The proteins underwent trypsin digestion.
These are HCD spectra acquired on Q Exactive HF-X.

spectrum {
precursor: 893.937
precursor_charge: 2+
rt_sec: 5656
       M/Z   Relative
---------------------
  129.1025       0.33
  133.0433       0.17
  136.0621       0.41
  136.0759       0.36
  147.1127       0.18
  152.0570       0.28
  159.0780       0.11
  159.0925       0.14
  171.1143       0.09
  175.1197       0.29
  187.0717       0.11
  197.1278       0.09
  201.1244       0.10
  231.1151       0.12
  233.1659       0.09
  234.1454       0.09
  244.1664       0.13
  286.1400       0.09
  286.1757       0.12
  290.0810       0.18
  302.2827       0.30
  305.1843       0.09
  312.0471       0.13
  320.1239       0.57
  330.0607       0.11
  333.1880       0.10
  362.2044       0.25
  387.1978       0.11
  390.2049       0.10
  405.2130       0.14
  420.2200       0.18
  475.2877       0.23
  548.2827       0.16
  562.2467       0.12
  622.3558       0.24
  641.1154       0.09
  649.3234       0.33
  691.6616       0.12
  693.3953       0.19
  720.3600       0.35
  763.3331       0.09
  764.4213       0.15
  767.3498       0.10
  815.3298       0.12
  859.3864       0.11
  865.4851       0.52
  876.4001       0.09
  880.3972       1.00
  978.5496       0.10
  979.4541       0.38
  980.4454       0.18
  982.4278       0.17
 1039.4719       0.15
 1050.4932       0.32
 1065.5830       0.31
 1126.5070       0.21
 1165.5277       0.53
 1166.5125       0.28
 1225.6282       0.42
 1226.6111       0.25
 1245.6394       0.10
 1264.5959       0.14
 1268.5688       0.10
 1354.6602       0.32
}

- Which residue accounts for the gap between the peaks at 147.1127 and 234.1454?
  gap=87.0327; residue=serine (S); residue mass=87.0320

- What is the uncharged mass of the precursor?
  Evaluating 2 × (m/z − 1.00728) gives 1785.859 Da.

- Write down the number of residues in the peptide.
  It has 17 residues.

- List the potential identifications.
  #1 GDFLEC[Carbamidomethyl]SITAAFLGASK (99%)

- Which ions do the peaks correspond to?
  129.10 y1-H2O, 133.04 immonium C(cam), 147.11 y1, 234.15 y2, 286.18 internal ITA, 305.18 y3, 320.12 b3, 362.20 y4, 390.20 internal FLE, 475.29 y5, 562.25 b5, 622.36 y6, 693.40 y7, 764.42 y8, 865.49 y9, 978.55 y10, 1065.58 y11, 1165.53 b11, 1225.63 y12, 1354.66 y13

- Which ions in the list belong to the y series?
  y1, y2, y3, y4, y5, y6, y7, y8, y9, y10, y11, y12 and y13.

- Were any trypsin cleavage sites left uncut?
  No, none.

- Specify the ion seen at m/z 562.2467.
  That's b5 at m/z 562.2467, in other words the first 5 residues (GDFLE), charge 1+.

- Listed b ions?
  b3, b5 and b11.